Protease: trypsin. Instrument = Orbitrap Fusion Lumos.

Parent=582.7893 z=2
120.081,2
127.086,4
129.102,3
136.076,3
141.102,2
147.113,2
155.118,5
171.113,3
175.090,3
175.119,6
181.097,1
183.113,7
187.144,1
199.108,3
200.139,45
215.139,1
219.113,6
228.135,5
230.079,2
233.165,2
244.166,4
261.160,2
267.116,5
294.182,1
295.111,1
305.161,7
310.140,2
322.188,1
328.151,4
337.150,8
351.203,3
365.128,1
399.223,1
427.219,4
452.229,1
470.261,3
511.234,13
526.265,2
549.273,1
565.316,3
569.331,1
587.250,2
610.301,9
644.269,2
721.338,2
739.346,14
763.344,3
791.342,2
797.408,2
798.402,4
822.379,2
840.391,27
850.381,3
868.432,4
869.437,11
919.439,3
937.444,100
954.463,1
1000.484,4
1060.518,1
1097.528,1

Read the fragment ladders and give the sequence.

The uncharged mass of the precursor at m/z 582.7893 (2+) is 1163.564 Da.

y series, reading in from the C-terminus, initial value water plus a proton (19.018):
y1 147.113: +128.095 = K
y2 294.182: +147.069 = F
y3 351.203: +57.021 = G
y4 511.234: +160.031 = C(+57.02)
y5 610.301: +99.067 = V
y6 739.346: +129.045 = E
y7 840.391: +101.045 = T
y8 937.444: +97.053 = P
Final y -> MH+: 227.13 = a gap that could be A + R, or L/I + N, or Q + V

Result: [227.13]PTEVC(cam)GFK, incomplete where a mass is shown.

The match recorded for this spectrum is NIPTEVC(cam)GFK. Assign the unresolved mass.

The gap of 227.13 is NI, calculated 227.127.
The peptide's calculated mass is 1163.564 Da.

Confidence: confident, 99%
Ion assignments: [(147.113, "y1"), (294.182, "y2"), (351.203, "y3"), (511.234, "y4"), (610.301, "y5"), (739.346, "y6"), (840.391, "y7"), (937.444, "y8"), (228.135, "b2"), (129.102, "y1-H2O"), (721.338, "y6-H2O"), (822.379, "y7-H2O"), (919.439, "y8-H2O"), (200.139, "a2"), (171.113, "internal-PT-CO"), (181.097, "internal-PT-H2O"), (199.108, "internal-PT"), (310.140, "internal-PTE-H2O"), (328.151, "internal-PTE"), (365.128, "internal-C(cam)GF"), (427.219, "internal-PTEV"), (587.250, "internal-PTEVC(cam)"), (644.269, "internal-PTEVC(cam)G"), (120.081, "immonium F")]